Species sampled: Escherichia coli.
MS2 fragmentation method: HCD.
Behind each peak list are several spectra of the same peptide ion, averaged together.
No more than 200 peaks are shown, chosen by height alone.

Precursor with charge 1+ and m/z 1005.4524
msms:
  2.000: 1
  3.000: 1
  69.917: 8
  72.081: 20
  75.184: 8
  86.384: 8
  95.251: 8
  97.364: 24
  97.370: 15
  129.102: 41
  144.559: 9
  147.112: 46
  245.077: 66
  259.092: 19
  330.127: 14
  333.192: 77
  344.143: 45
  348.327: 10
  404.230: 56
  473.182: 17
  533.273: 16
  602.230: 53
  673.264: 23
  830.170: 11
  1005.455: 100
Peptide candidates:
1) DEVEEAWK, 0.99
Modified residues: none
Molecular formula: C44H64N10O17
Protein's organism: Escherichia coli
Identified fragments:
147.112 → y1+
333.192 → y2+
404.230 → y3+
533.273 → y4+
245.077 → b2+
344.143 → b3+
473.182 → b4+
602.230 → b5+
673.264 → b6+
129.102 → y1-H2O+
1005.455 → precursor+
259.092 → int. EE
330.127 → int. EEA
72.081 → immonium V